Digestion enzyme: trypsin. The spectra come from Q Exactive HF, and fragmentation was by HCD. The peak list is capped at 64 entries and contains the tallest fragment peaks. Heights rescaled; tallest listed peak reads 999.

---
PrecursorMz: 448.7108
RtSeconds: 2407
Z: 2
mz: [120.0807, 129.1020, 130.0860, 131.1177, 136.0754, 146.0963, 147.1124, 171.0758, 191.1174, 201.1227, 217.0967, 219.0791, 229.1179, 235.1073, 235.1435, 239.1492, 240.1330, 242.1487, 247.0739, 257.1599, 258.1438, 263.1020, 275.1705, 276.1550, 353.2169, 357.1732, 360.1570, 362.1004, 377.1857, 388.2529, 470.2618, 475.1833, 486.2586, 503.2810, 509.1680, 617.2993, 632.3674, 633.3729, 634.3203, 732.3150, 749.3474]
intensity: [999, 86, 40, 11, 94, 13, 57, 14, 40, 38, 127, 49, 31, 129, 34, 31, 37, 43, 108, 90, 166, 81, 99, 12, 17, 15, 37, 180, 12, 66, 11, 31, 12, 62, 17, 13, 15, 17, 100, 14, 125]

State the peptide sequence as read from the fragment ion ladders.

With m/z 448.7108 and charge 2+, the precursor has a neutral mass of 895.407 Da.

From the C-terminus, the y series, with water plus one proton (19.018) as its origin:
y1 147.1124: +128.0946 = K
y2 275.1705: +128.0581 = Q
y3 388.2529: +113.0824 = L/I
y4 503.2810: +115.0281 = D
y5 634.3203: +131.0393 = M
y6 749.3474: +115.0271 = D
From the final y ion to the full peptide (MH+): 147.07 = F

b ions: N-terminus first, starting mass one proton (1.007):
b2 263.1020: +262.0947 = a mass that would fit D + F, or M + M
b4 509.1680: +246.0660 = a mass that would fit D + M
How far from the last b ion to MH+ minus water? 369.24 = unidentified residues

So the match is FDMDIQK, and its mass works out to 895.411 Da. These steps cannot tell L from I.

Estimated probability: 0.99
Assignments: immonium F 120.08; y1-H2O 129.10; y1-NH3 130.09; y1 147.11; DI-CO internal 201.12; DM-CO internal 219.08; DI internal 229.12; a2 235.11; IQ internal 242.15; DM internal 247.07; y2-H2O 257.16; y2-NH3 258.14; b2 263.10; y2 275.17; DIQ internal 357.17; MDI internal 360.16; DMD internal 362.10; y3 388.25; DMDI internal 475.18; y4-NH3 486.26; y4 503.28; b4 509.17; y5-NH3 617.30; y5 634.32; y6 749.35